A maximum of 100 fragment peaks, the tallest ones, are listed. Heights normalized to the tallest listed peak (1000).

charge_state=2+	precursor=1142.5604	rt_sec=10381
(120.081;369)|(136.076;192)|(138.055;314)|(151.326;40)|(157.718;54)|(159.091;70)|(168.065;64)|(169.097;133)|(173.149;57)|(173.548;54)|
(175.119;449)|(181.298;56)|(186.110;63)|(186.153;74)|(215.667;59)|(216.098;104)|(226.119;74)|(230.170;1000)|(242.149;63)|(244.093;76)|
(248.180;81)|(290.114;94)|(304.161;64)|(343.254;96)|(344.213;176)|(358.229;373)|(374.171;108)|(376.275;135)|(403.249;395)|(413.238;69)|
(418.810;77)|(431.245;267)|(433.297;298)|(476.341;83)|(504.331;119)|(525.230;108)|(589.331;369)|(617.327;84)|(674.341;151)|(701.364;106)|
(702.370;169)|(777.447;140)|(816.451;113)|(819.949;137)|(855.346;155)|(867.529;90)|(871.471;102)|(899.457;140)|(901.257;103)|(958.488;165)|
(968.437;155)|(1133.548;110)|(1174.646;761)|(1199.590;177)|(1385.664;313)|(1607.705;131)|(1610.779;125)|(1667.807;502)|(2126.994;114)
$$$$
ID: [+229.1629]-NSWGPQWGMNGYFLIER
Estimated confidence: 99%
Modified residues: a TMT 6/10/11-plex tag on the N-terminus | Molecular formula: C103[13C]4H151N26[15N]O27S | Precursor mass error: -1.6 ppm
Fragment assignments:
120.081: F immonium
136.076: Y immonium
159.091: W immonium
175.119: y1
226.119: int PQ
230.170: whole tag
304.161: y2
344.213: b1
403.249: a2
413.238: b2-H2O
431.245: b2
589.331: a3
617.327: b3
674.341: b4
899.457: b6
1133.548: precursor-H2O²⁺
1199.590: y10
1385.664: y11
1610.779: y13
1667.807: y14

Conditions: Sample source (organism): Homo sapiens. Digested with trypsin. The fragmentation method was HCD, and the measurements were made on Q Exactive.